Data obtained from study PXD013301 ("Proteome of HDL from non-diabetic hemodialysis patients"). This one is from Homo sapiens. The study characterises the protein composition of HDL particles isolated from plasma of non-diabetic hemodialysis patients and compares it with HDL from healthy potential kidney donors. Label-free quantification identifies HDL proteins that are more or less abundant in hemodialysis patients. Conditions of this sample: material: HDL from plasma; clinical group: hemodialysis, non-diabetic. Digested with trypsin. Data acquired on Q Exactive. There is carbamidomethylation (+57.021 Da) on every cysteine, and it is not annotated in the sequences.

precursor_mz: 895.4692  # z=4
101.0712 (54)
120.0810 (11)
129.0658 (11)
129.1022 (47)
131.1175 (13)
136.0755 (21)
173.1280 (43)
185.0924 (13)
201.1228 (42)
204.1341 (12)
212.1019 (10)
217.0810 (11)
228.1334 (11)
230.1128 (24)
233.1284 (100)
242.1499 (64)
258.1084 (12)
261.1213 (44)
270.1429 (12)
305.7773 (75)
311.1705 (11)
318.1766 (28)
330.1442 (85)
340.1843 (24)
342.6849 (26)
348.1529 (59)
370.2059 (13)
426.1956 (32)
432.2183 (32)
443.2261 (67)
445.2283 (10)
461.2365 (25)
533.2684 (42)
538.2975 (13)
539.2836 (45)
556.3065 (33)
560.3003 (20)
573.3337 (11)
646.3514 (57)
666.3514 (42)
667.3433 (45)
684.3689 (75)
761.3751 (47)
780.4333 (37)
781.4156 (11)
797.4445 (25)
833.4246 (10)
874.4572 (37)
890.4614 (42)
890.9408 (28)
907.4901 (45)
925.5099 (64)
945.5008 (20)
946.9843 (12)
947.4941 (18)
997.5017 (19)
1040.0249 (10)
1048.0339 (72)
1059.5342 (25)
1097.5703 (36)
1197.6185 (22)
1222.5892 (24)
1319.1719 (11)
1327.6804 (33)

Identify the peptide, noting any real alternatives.
QTVNLQLQPYSLVTTLNSDLKYNALDLTNNGK
Certainty: 99%

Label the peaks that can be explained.
101.0712 is a1, 129.1022 is y1-H2O, 136.0755 is Y immonium, 173.1280 is internal-TV-CO, 201.1228 is internal-TV, 204.1341 is y2, 212.1019 is b2-H2O, 228.1334 is internal-NL, 230.1128 is b2, 233.1284 is internal-PY-CO, 242.1499 is internal-LQ, 261.1213 is internal-PY, 311.1705 is b3-H2O, 318.1766 is y3, 330.1442 is internal-PYS-H2O, 348.1529 is internal-PYS, 370.2059 is internal-QLQ, 426.1956 is b4-NH3, 432.2183 is y4, 443.2261 is b4, 461.2365 is internal-PYSL, 533.2684 is y5, 538.2975 is b5-H2O, 539.2836 is b5-NH3, 556.3065 is b5, 646.3514 is y6, 666.3514 is b6-H2O, 667.3433 is b6-NH3, 684.3689 is b6, 761.3751 is y7, 780.4333 is b7-NH3, 797.4445 is b7, 833.4246 is y15^2, 874.4572 is y8, 907.4901 is b8-H2O, 925.5099 is b8, 945.5008 is y9, 946.9843 is y17^2, 947.4941 is y17^2 13C, 997.5017 is y18^2, 1048.0339 is y19^2, 1059.5342 is y10, 1097.5703 is y20^2, 1197.6185 is y22^2, 1222.5892 is y11, 1319.1719 is y24-NH3^2, 1327.6804 is y24^2

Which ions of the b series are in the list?
b2, b4, b5, b6, b7 and b8.